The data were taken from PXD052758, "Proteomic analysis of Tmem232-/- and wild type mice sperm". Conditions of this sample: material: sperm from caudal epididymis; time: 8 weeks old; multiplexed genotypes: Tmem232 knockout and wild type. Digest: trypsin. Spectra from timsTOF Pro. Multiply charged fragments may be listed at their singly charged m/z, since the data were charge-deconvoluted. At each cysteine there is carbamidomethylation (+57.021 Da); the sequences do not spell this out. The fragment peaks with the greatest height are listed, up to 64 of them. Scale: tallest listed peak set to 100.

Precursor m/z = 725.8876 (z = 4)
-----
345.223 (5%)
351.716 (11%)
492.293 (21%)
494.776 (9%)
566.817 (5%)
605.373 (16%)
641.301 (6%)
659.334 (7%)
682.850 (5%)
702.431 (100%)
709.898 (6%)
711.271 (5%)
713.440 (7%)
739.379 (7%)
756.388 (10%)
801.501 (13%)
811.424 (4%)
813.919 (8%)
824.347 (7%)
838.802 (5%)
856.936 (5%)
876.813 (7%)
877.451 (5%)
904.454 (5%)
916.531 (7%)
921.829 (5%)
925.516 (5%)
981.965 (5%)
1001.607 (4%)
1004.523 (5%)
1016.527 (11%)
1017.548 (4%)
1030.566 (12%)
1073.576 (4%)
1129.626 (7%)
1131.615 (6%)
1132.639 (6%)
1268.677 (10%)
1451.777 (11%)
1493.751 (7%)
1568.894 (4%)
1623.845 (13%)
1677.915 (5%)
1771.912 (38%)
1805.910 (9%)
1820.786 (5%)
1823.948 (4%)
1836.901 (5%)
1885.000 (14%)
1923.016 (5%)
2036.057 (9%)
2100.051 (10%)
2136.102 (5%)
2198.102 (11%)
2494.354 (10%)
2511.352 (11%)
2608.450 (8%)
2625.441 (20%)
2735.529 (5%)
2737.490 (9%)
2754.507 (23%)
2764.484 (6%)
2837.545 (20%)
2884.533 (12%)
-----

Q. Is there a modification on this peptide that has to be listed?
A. Reportable modification: yes; oxidation on M1.

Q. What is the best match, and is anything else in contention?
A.
1. M(ox)QLNRPFLIFIQDHTNDVPLFLGR (very strong)

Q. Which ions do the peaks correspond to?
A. y3+ at 345.22 | y6++ at 351.72 | y4+ at 492.29 | y5+ at 605.37 | b5+ at 659.33 | y6+ at 702.43 | b6+ at 756.39 | y7+ at 801.50 | y15-H2O++ at 877.45 | y8+ at 916.53 | b8+ at 1016.53 | y9+ at 1030.57 | b9+ at 1129.63 | y10+ at 1131.62 | y11+ at 1268.68 | y13-H2O+ at 1493.75 | y15+ at 1771.91 | y16+ at 1885.00 | b17+ at 2100.05 | y21-H2O+ at 2494.35 | y22-NH3+ at 2608.45 | y22+ at 2625.44 | y23-H2O+ at 2735.53